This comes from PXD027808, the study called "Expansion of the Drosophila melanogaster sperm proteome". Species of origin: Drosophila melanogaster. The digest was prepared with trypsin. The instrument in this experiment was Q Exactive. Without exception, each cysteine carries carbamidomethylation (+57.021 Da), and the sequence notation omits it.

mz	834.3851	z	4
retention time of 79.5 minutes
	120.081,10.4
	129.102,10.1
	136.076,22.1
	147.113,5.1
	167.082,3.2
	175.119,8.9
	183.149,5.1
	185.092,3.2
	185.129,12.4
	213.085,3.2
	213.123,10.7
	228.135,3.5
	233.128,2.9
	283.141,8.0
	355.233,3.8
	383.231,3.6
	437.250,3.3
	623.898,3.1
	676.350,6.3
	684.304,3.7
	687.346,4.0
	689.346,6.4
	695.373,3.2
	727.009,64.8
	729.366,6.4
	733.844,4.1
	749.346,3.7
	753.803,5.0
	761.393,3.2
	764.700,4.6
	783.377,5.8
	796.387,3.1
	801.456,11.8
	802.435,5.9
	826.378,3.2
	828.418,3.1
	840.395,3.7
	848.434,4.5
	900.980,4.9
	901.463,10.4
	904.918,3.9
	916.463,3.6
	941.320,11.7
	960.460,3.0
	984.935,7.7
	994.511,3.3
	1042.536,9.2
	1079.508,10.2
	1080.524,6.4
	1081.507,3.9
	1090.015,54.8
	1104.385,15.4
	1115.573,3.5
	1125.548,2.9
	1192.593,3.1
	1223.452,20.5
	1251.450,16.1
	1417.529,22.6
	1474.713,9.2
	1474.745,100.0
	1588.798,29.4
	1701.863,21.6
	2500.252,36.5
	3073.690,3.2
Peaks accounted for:
ion	m/z
y12	1474.75
y13	1588.80
b12-H2O	1417.53
immonium Y	136.08
y14	1701.86
a10	1223.45
b10	1251.45
b9	1104.39
immonium F	120.08
y8	1079.51
y18++	1042.54
y1	175.12
PGQ internal	283.14
y12-NH3++	729.37
y11++	689.35
y15++	900.98
PSVV internal	383.23
y7	916.46
LN internal	228.14
y3	437.25
PD internal	213.09
PS-H2O internal	167.08
PS internal	185.09
y18+++	695.37
y9	1192.59
a2	233.13
Ranked matches:
  YPDAMNHCDFPSVVLNPGQLYDHQVVYR [90%]
Modified residues: only the fixed ones | Chemical formula: C149H216N40O44S2 | Bonds covered: 12 of 27 | Source protein: Aldose 1-epimerase (Galml1, Q8MR63) | Position in protein: 332-359 | Observed mass: 3333.511 Da